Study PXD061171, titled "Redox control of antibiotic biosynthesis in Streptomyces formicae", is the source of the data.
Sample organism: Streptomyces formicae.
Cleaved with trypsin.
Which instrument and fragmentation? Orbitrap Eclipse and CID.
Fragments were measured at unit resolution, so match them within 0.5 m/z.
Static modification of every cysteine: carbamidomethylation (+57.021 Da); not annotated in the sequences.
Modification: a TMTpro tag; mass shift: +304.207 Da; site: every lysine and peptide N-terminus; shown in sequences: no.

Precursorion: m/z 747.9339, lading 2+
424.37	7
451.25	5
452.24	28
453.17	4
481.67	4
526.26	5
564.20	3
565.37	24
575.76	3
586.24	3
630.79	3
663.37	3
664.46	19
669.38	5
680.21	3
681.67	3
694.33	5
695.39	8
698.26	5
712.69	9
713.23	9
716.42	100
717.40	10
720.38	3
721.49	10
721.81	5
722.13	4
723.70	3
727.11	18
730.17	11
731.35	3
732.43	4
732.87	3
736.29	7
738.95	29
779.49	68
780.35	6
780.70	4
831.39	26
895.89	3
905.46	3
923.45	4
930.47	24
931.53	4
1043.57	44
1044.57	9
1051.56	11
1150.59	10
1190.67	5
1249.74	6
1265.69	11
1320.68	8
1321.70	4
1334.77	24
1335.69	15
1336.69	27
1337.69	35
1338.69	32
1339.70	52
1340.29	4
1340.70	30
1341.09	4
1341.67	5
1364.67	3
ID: FLVDGSGAVVAR, probability 99%
PTMs: only the fixed ones | Formula: C61[13C]7H112N16[15N]2O19 | Monoisotopic mass: 1493.8527 Da | Explained intensity: 53% | Cleavages seen: 9 of 11 | From protein: Glutathione peroxidase (KY5_7782c, A0A291QLT8) | Location: 129-140 | Order not fixed by the main ion series: G5-S6, G7-A8
Peak annotations: y_8 = 716.42, y_9 = 831.39, y_10 = 930.47, y_11 = 1043.57, b_1 = 452.24, b_2 = 565.37, b_3 = 664.46, b_4 = 779.49, b_6 = 923.45, b_8 = 1051.56, b_9 = 1150.59, b_10 = 1249.74, b_11 = 1320.68, b_6-H2O = 905.46, a_1 = 424.37, p-H2O 2+ = 738.95, b_1 isotope = 453.17, y_8 isotope = 717.40, b_4 isotope = 780.35, y_10 isotope = 931.53, y_11 isotope = 1044.57, b_11 isotope = 1321.70